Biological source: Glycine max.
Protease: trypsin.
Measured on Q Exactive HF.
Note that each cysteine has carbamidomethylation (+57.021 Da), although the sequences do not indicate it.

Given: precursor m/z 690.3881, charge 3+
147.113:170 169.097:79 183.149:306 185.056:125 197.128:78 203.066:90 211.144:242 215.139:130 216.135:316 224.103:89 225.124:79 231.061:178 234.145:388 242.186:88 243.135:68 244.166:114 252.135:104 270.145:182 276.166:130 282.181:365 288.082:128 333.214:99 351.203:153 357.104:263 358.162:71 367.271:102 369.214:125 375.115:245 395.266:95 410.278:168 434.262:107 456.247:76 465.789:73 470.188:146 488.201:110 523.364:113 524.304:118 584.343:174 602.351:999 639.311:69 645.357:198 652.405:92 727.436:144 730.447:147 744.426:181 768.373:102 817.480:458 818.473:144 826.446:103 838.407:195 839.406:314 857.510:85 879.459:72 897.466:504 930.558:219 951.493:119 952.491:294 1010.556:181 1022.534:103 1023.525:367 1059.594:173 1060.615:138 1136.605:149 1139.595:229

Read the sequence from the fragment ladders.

The precursor, m/z 690.3881 with charge state 3+, has neutral mass 2068.142 Da.

y series, read from the C-terminus, starting from water plus a proton (19.018):
y1 147.113: +128.095 = K
y2 234.145: +87.032 = S
y3 333.214: +99.069 = V
y4 434.262: +101.048 = T
y6 602.351: +168.089 = possibly A + P (order not shown)
y7 730.447: +128.096 = K
y8 817.480: +87.033 = S
y9 930.558: +113.078 = L/I
Gap between the last y ion and the whole peptide (MH+): 1138.59 = a gap, left open

b ions in order from the N-terminus, measured from a proton (1.007):
b2 231.061: +230.054 = perhaps D + D
b3 288.082: +57.021 = G
b4 375.115: +87.033 = S
b5 488.201: +113.086 = L/I
b 897.466: +409.265 = a gap, left open
b 1010.556: +113.090 = L/I
b 1139.595: +129.039 = E

These singly charged ions give only part of the sequence: {230.054}GSL{409.265}LELSK{168.089}TVSK. I and L are not distinguished.

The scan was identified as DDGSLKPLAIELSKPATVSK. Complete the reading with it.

- DD: calculated 230.054, observed 230.054
- KPLA: calculated 409.269, observed 409.265
- PA: calculated 168.090, observed 168.089
The peptide's calculated mass is 2068.142 Da.

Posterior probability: 0.99
Ion assignments:
m/z 147.113: y1
m/z 169.097: internal PA
m/z 183.149: internal PL-CO
m/z 203.066: a2
m/z 211.144: internal PL
m/z 216.135: y2-H2O
m/z 231.061: b2
m/z 234.145: y2
m/z 242.186: internal LK
m/z 252.135: internal PAT-H2O
m/z 270.145: internal PAT
m/z 282.181: internal PLA
m/z 288.082: b3
m/z 333.214: y3
m/z 357.104: b4-H2O
m/z 369.214: internal PATV
m/z 375.115: b4
m/z 395.266: internal PLAI
m/z 410.278: internal KPLA
m/z 434.262: y4
m/z 456.247: internal PATVS
m/z 465.789: y9++
m/z 470.188: b5-H2O
m/z 488.201: b5
m/z 584.343: y6-H2O
m/z 602.351: y6
m/z 727.436: y14++
m/z 730.447: y7
m/z 817.480: y8
m/z 879.459: b9-H2O
m/z 897.466: b9
m/z 930.558: y9
m/z 1010.556: b10
m/z 1139.595: b11
Probably co-isolated: ELDYLVGAVSSPK/2 at m/z 689.37, with b2 243.135, y2 244.166, b3 358.162, y7 645.357, y8 744.426, y9 857.510